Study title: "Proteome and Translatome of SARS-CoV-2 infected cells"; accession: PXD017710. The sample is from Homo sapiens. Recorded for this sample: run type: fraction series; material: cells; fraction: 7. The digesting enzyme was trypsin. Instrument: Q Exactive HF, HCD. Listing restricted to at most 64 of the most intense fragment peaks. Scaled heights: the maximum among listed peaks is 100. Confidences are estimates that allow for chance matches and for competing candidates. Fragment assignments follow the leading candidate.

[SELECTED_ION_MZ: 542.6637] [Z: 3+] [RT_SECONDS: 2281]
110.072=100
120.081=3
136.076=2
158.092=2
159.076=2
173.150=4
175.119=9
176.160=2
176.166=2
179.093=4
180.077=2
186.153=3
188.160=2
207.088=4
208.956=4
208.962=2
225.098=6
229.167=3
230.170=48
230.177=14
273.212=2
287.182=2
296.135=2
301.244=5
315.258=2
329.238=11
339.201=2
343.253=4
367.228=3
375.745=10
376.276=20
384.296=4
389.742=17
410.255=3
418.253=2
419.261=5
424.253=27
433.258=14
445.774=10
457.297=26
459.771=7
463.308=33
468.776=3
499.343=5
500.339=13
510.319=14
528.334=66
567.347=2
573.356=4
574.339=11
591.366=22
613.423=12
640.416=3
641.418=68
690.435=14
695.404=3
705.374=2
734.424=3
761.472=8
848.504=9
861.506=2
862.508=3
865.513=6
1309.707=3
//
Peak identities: y1 at 376.276, y2 at 463.308, y3 at 591.366, y4 at 690.435, y5 at 761.472, y6 at 848.504, b1 at 329.238, b2 at 457.297, b3 at 528.334, b4 at 641.418, b5^2 at 389.742, b6 at 865.513, b6^2 at 433.258, b7^2 at 468.776, y3-18 at 573.356, y3-17 at 574.339, y3-18^2 at 287.182, b3-18 at 510.319, b6-18^2 at 424.253, b7-18^2 at 459.771, a1 at 301.244, a3 at 500.339, a4 at 613.423, internal-SA at 159.076, internal-HS-18 at 207.088, internal-HS at 225.098, internal-HSA at 296.135, imm. H at 110.072, cleaved tag at 230.170
Sequences that fit:
1. [+229.1629]-VQALHSAVQSK[+229.1629] - 0.99
Chemical formula: C66[13C]8H126N18[15N]2O20 | Error: +1.6 ppm | Matched intensity: 81% | Bonds covered: 10 of 10 | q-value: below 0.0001 | Species: Homo sapiens | Observed mass: 1624.969 Da